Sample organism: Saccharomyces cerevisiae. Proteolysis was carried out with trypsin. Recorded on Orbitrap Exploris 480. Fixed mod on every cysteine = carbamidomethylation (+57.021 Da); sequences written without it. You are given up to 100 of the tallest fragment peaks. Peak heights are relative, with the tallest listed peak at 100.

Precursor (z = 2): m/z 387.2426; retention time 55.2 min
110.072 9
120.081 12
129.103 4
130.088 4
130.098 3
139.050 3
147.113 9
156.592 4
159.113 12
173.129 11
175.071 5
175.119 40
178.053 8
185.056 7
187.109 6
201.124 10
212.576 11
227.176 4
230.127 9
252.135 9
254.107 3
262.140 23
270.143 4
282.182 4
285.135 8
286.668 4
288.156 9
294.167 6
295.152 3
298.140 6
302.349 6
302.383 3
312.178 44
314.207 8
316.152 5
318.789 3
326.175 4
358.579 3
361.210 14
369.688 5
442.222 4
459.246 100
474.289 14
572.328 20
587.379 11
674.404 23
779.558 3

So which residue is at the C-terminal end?
It is lysine (K).

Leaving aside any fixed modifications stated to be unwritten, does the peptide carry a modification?
No, none to report.

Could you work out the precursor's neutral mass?
772.471 Da; that is (m/z − 1.00728) times 2.

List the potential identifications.
1. VSLLVDK	99%

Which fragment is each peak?
147.113	y1
262.140	y2
361.210	y3
474.289	y4
587.379	y5
674.404	y6
187.109	b2
129.103	y1-H2O
130.088	y1-NH3
282.182	b3-H2O
159.113	a2
314.207	int(SLL)